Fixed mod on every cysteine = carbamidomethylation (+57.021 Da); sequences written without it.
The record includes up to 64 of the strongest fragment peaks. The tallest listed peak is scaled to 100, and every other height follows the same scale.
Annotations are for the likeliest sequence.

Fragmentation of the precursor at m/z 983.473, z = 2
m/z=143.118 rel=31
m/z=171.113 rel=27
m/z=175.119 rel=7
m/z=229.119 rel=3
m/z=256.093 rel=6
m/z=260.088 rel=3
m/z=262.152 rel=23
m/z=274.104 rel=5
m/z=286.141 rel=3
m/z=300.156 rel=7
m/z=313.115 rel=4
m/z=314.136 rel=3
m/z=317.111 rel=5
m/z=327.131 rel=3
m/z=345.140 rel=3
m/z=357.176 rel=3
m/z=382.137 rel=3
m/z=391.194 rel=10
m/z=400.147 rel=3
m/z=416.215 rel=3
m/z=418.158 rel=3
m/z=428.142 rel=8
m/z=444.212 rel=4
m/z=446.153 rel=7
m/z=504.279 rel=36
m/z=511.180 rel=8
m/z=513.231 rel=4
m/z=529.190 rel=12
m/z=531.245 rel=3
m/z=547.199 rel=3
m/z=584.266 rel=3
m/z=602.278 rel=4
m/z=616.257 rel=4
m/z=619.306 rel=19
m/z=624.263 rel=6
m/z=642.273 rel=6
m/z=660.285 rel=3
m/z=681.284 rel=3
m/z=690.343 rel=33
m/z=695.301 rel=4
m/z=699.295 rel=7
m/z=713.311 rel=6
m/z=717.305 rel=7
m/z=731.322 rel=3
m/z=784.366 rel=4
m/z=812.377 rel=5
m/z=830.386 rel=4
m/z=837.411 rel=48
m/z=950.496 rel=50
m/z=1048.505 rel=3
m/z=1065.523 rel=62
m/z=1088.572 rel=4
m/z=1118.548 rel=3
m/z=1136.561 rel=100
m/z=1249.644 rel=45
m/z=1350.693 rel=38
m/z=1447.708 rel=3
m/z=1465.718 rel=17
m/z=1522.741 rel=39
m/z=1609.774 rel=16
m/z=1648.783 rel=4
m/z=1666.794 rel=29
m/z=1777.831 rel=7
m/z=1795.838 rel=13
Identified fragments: a2 (143.118) | b2 (171.113) | y1 (175.119) | internal-VE (229.119) | internal-EGS-H2O (256.093) | internal-SGD (260.088) | y2 (262.152) | internal-EGS (274.104) | internal-VEG (286.141) | b3 (300.156) | internal-GSGD (317.111) | b4 (357.176) | y3 (391.194) | a5 (416.215) | b5 (444.212) | y4 (504.279) | y5-NH3 (602.278) | b7 (616.257) | y5 (619.306) | y6 (690.343) | b8-H2O (699.295) | b8 (717.305) | b9-H2O (812.377) | b9 (830.386) | y7 (837.411) | y8 (950.496) | y9-NH3 (1048.505) | y9 (1065.523) | y10-H2O (1118.548) | y10 (1136.561) | y11 (1249.644) | y12 (1350.693) | y13-H2O (1447.708) | y13 (1465.718) | y14 (1522.741) | y15 (1609.774) | y16-H2O (1648.783) | y16 (1666.794) | y17-H2O (1777.831) | y17 (1795.838)
Peptide matches: {"AVEGSGDTLADLFADLESR": "99%"}
Intensity explained: 87%
Bond coverage: 17 of 18
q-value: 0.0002
Protein match: Sulfur carrier protein CysO (cysO2, A0ABY3Z5F3)
Protein positions: 20-38
Protein's organism: Streptomyces rimosus
Order taken from the database: A1-V2

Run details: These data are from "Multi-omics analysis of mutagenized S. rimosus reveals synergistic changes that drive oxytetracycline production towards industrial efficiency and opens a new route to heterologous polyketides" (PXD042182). The sample originates from Streptomyces rimosus subsp. rimosus. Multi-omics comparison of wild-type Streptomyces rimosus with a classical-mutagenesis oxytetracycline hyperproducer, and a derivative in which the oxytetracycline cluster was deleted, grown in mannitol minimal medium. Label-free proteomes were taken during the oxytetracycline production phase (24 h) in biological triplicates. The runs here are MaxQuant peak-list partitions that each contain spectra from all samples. Sample conditions: material: cells. enzyme=trypsin. Tandem mass spectra were obtained on Q Exactive HF. Charge deconvolution was applied to those fragments whose charge was readable.